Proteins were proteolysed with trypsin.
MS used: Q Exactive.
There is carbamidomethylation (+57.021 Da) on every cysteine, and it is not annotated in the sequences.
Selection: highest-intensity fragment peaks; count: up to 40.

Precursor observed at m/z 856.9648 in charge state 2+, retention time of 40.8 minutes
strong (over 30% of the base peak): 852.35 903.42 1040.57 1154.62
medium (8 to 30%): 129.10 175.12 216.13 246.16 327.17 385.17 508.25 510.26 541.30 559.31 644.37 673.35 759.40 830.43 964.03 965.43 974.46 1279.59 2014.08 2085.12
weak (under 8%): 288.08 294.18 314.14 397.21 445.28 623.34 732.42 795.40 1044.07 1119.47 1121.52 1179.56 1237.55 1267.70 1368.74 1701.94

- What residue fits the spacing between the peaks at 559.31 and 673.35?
  The separation is 114.04, consistent with asparagine (N) at residue mass 114.04.

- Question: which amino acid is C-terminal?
  Lysine (K).

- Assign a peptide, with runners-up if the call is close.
  SKETLNPLAN[Deamidated]AQAQVK (high, 98%)

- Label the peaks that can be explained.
  129.10 is y1-H2O, 216.13 is b2, 327.17 is b3-H2O, 397.21 is internal PLAN[Deamidated], 445.28 is y4, 541.30 is b5-H2O, 559.31 is b5, 644.37 is y6, 673.35 is b6, 759.40 is y7, 830.43 is y8, 1040.57 is y10, 1154.62 is y11, 1267.70 is y12, 1368.74 is y13

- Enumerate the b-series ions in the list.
  b2, b5 and b6.

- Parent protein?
  Glutamate dehydrogenase (gluD, A0A0B7GUB4, Treponema phagedenis), residues 2 to 17 (shared; other genes: 1).

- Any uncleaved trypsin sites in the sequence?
  1; cleavage was missed after K2.